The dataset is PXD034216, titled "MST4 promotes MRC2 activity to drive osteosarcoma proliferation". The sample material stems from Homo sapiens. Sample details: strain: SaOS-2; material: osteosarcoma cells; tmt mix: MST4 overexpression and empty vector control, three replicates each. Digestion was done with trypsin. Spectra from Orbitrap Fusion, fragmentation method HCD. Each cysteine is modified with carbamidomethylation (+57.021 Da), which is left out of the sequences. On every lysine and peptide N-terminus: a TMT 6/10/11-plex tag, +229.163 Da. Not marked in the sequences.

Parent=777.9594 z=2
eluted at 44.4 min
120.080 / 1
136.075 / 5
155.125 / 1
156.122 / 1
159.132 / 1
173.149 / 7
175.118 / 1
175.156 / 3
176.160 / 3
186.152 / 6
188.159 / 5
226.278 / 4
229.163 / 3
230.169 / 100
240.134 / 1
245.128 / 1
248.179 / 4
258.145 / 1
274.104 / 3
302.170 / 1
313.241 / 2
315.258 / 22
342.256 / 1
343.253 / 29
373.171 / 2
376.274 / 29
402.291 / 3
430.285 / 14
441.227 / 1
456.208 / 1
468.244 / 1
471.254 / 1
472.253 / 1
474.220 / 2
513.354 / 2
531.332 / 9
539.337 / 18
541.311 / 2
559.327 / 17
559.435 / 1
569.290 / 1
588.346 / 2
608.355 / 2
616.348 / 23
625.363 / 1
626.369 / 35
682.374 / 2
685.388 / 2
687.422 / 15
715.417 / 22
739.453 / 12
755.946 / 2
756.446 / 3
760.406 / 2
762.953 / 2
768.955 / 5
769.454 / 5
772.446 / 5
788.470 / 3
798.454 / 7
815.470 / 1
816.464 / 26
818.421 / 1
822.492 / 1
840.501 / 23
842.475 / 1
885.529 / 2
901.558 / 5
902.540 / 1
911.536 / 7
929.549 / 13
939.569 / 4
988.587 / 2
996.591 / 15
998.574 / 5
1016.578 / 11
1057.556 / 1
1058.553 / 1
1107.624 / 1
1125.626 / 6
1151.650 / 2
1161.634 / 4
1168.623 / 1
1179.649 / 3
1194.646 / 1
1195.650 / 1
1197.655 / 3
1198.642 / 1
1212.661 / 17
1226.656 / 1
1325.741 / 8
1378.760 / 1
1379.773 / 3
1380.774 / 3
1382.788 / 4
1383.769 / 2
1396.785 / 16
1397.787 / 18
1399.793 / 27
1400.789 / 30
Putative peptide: LSEGVTISYK [0.99]
Mods: only the fixed ones | Monoisotopic mass: 1553.9071 Da | Error: -1.8 ppm | Share of listed intensity explained: 72% | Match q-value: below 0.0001 | Source protein: Integrin beta-1 (ITGB1, P05556) | Organism: Homo sapiens | Order not fixed by the main ion series: none
Peak assignments:
mz,ion
230.169,whole tag
626.369,y3
343.253,b1
376.274,y1
816.464,b6
616.348,b4
840.501,y5
715.417,b5
315.258,a1
539.337,y2
1212.661,y9
559.327,b3
996.591,y7
687.422,a5
430.285,b2
929.549,b7
739.453,y4
1016.578,b8
531.332,a3
911.536,b7-H2O
798.454,b6-H2O
1125.626,y8
769.454,precursor-H2O 2+ isotope
136.075,immonium Y
768.955,precursor-H2O 2+
998.574,b8-H2O
901.558,a7
1161.634,b9-H2O
939.569,y6
402.291,a2
274.104,internal-SEG
788.470,a6
1179.649,b9
1151.650,a9
541.311,b3-H2O
373.171,internal-SEGV
988.587,a8
608.355,y3-H2O
822.492,y5-H2O
1107.624,y8-H2O
302.170,internal-TIS
1195.650,y9-H2O isotope
1194.646,y9-H2O
240.134,internal-GVT-H2O
258.145,internal-GVT